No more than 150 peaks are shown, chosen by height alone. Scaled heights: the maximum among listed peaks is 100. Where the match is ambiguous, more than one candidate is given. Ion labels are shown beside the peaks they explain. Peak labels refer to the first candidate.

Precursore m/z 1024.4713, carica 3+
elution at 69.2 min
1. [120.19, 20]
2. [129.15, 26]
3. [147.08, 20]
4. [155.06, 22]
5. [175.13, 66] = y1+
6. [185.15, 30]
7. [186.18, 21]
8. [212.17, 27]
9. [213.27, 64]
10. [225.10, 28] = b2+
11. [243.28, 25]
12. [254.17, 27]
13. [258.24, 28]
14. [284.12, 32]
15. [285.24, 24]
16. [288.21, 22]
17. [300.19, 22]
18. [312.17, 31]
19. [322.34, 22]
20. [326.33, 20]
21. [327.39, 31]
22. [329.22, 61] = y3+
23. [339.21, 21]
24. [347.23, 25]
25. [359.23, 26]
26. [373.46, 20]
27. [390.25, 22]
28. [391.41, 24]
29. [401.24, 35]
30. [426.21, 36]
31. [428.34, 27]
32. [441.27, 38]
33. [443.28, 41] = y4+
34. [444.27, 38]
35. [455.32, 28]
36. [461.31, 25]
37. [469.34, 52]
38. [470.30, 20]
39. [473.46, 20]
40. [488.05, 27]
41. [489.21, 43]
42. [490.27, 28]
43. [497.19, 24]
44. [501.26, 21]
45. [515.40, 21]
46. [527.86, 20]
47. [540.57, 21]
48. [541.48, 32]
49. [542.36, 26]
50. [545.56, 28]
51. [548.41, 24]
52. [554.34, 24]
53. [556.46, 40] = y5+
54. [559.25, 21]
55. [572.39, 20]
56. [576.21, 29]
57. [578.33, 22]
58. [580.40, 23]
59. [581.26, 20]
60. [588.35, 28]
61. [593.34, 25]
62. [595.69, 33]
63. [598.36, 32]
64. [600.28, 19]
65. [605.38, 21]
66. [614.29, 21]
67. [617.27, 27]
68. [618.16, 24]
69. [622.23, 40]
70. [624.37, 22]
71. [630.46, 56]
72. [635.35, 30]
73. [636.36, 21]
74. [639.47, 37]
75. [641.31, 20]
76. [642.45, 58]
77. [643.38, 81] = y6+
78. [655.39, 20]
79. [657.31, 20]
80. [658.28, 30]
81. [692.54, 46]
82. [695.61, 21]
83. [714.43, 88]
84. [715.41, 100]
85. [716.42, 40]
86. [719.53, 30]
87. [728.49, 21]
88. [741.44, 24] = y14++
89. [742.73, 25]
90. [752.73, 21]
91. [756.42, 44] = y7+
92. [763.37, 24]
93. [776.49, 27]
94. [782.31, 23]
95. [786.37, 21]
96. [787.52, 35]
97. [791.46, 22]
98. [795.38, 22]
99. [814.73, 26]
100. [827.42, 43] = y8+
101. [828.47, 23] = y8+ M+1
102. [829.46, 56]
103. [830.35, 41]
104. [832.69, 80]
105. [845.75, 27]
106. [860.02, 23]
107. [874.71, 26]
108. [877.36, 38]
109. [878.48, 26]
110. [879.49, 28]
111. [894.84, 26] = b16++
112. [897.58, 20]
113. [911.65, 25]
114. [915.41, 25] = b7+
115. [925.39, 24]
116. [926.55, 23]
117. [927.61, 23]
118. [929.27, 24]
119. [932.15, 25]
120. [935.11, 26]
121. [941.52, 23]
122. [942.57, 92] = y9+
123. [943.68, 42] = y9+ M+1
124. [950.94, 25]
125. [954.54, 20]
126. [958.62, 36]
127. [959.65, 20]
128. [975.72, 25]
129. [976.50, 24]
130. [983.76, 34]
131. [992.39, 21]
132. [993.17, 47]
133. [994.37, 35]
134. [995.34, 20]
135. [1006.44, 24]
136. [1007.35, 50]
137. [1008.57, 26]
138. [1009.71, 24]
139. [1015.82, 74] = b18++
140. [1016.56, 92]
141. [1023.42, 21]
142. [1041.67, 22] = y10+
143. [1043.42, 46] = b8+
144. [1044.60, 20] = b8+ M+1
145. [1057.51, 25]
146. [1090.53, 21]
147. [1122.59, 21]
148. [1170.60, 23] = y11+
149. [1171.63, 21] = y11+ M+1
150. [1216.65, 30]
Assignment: SHW[Dioxidation]SEQQQSSDNGSPTLEVDALSLNPGR [85%]
Modifications: dioxidation on W3 | Chemical formula: C126H195N39O51 | Precursor mass error: +1.8 ppm | Bond coverage: 15 of 27 | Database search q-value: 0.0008

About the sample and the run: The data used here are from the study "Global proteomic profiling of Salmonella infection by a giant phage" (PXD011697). organism=Salmonella phage SPN3US. Sample details: material: cells; medium: M9CA medium with glucose. The enzyme used for digestion was trypsin. The data come from Orbitrap Fusion Lumos. Fragment tolerance: 0.5 m/z.